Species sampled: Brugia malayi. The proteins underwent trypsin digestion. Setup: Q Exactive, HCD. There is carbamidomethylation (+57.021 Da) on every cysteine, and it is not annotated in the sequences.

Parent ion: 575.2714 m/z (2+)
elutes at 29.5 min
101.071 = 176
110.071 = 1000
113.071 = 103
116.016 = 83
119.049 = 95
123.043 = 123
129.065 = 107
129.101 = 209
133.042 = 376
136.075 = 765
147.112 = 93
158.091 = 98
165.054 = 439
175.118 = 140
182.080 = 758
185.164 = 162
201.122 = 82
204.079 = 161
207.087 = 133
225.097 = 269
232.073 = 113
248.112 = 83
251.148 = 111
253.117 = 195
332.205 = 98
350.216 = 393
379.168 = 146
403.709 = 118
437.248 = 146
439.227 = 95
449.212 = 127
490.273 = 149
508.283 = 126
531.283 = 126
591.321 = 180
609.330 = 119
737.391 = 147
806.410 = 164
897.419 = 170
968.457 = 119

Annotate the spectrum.
110.071 H immonium, 136.075 Y immonium, 182.080 y1, 350.216 b3, 133.042 C(cam) immonium, 225.097 internal-HS, 253.117 y2, 591.321 b6-H2O, 101.071 Q immonium, 897.419 b8, 185.164 a2, 204.079 internal-CA-CO, 490.273 b5-H2O, 737.391 b7, 437.248 b4, 207.087 internal-HS-H2O, 449.212 b8++, 508.283 b5, 609.330 b6, 968.457 b9, 232.073 internal-CA, 251.148 internal-IH, 332.205 b3-H2O

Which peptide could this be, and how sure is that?
VIHSATQCAY (prob. 0.99)

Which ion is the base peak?
The m/z 110.071 peak is H immonium, meaning the immonium ion of histidine.